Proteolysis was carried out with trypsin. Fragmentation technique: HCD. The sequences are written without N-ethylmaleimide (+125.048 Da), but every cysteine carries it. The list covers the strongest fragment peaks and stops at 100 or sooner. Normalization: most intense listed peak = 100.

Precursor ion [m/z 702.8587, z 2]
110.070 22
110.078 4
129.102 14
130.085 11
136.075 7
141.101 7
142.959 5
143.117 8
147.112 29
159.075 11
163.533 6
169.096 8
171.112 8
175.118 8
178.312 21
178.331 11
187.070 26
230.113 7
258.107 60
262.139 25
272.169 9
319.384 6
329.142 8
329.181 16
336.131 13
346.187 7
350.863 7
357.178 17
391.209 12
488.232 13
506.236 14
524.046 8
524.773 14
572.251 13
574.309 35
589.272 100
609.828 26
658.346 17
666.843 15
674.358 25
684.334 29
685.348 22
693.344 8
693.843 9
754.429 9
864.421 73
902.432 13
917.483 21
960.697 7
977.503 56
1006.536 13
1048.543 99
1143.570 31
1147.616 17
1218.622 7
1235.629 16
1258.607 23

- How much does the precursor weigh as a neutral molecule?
  Taking the proton mass 1.00728 off the m/z and then multiplying by 2 gives 1403.703 Da.

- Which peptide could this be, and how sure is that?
  GEAVALGRYPEDK
Estimated probability: 99%

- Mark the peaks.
  - 147.112: y1
- 262.139: y2
- 488.232: y4
- 864.421: y7
- 977.503: y8
- 1048.543: y9
- 524.773: y9²⁺
- 1147.616: y10
- 574.309: y10²⁺
- 609.828: y11²⁺
- 674.358: y12²⁺
- 187.070: b2
- 258.107: b3
- 357.178: b4
- 754.429: b8
- 917.483: b9
- 1143.570: b11
- 1258.607: b12
- 129.102: y1-H2O
- 130.085: y1-NH3
- 159.075: a2
- 230.113: a3
- 329.181: a4
- 693.843: p-H2O²⁺
- 143.117: int. AV-CO
- 171.112: int. AV
- 136.075: Imm-Y

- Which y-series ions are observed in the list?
  y1, y2, y4, y7, y8, y9, y10, y11 and y12.